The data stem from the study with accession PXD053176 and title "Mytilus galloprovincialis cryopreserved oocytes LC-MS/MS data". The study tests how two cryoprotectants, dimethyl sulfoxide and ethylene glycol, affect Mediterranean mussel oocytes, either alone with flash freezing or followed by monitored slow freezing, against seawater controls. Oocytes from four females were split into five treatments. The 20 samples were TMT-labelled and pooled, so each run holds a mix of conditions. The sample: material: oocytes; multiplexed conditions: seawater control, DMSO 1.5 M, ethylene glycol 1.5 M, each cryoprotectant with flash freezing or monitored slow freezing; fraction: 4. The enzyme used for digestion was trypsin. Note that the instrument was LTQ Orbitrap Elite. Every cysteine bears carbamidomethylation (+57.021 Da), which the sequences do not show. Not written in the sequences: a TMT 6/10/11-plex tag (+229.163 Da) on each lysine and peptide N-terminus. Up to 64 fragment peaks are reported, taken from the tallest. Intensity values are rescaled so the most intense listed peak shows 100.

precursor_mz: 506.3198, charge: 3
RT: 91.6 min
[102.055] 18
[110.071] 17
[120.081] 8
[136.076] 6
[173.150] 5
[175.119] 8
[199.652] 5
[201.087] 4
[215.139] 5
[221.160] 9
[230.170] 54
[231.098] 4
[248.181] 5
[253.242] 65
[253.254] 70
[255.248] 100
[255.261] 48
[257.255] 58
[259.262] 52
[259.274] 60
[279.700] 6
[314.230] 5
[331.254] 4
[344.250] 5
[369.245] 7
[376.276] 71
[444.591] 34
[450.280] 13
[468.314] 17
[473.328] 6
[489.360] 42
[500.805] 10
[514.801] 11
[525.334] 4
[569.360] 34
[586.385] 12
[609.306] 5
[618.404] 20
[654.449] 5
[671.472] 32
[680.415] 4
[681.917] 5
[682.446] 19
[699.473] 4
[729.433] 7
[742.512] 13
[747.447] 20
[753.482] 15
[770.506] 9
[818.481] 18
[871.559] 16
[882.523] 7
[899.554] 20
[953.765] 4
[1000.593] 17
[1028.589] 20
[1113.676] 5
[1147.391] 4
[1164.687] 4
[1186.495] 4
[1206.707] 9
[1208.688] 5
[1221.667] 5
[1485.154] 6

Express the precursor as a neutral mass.
The neutral mass is 1515.938 Da, from (m/z − 1.00728) × 3.

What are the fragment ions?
{"102.055": "imm. E", "230.170": "tag ion", "376.276": "y1", "450.280": "b6 2+", "468.314": "b2-NH3", "489.360": "y2", "514.801": "b7 2+", "569.360": "b3-NH3", "586.385": "b3", "618.404": "y3", "671.472": "a4", "682.446": "b4-NH3", "699.473": "b4", "729.433": "y4-H2O", "742.512": "a5", "747.447": "y4", "753.482": "b5-NH3", "770.506": "b5", "818.481": "y5", "871.559": "a6", "882.523": "b6-NH3", "899.554": "b6", "1000.593": "a7", "1028.589": "b7", "1113.676": "y8-H2O"}

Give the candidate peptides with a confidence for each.
RVTLAEELK (prob. 0.99)

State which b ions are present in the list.
b3, b4, b5, b6 and b7.

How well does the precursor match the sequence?
The calculated value is m/z 506.3203, and the resulting error is -1.0 ppm.

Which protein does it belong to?
Optic atrophy protein 1 (MGAL_10B091414, A0A8B6EEU1), residues 236 to 244.